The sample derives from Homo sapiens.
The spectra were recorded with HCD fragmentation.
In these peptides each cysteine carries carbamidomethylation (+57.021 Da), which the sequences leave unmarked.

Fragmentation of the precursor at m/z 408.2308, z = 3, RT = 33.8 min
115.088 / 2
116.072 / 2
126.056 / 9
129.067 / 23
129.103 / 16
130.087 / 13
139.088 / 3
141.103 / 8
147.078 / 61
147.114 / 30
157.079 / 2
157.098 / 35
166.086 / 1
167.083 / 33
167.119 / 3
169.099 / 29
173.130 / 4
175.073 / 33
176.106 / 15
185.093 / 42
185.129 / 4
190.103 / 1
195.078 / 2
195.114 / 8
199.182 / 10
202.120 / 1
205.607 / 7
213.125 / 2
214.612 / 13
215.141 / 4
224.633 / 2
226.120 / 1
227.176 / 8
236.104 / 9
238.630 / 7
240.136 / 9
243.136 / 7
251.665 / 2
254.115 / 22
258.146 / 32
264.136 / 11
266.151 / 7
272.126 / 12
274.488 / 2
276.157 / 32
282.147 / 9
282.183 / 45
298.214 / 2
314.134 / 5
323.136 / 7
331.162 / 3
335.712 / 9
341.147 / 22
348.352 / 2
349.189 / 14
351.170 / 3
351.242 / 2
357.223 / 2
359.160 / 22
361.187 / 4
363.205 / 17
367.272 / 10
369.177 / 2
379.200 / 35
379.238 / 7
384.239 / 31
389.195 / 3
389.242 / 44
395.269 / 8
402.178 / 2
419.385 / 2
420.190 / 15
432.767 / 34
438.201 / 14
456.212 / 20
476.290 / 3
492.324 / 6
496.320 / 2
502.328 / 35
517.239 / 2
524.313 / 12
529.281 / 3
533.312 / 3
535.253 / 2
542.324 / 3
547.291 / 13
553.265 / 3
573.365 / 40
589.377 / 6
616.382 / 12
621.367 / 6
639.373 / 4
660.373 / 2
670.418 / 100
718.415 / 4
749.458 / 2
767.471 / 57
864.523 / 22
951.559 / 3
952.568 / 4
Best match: SSPSPPPALLEK 99%
Mods: none | Chemical formula: C55H91N13O18 | Calculated monoisotopic mass: 1221.6605 Da | Precursor mass error: +8.2 ppm | Bonds covered: 10 of 11 | Protein match: Beta-Ala-His dipeptidase (CNDP1, Q96KN2) | Protein positions: 26-37 | Taxon: Homo sapiens | Neutral mass: 1221.671 Da
Ions assigned: 129.103 -> y1-H2O; 130.087 -> y1-NH3; 141.103 -> int(PA-CO); 147.078 -> a2; 147.114 -> y1; 157.098 -> int(SP-CO); 167.083 -> int(SP-H2O); 167.119 -> int(PP-CO); 169.099 -> int(PA); 175.073 -> b2; 185.093 -> int(SP); 185.129 -> int(AL); 195.114 -> int(PP); 199.182 -> int(LL-CO); 215.141 -> int(LE-CO); 227.176 -> int(LL); 243.136 -> int(LE); 251.665 -> y4++; 254.115 -> b3-H2O; 258.146 -> y2-H2O; 264.136 -> int(PSP-H2O); 266.151 -> int(PPA); 272.126 -> b3; 276.157 -> y2; 282.147 -> int(PSP); 282.183 -> int(PAL); 298.214 -> int(ALL); 331.162 -> a4; 335.712 -> y6++; 341.147 -> b4-H2O; 359.160 -> b4; 363.205 -> int(PPPA); 369.177 -> int(SPSP); 379.200 -> int(PSPP); 379.238 -> int(PPAL); 384.239 -> y7++; 389.242 -> y3; 395.269 -> int(PALL); 432.767 -> y8++; 438.201 -> b5-H2O; 456.212 -> b5; 476.290 -> int(PPPAL); 492.324 -> int(PPALL); 502.328 -> y4; 524.313 -> int(PALLE); 535.253 -> b6-H2O; 547.291 -> int(PSPPPA); 553.265 -> b6; 573.365 -> y5; 589.377 -> int(PPPALL); 621.367 -> int(PPALLE); 670.418 -> y6; 749.458 -> y7-H2O; 767.471 -> y7; 864.523 -> y8; 951.559 -> y9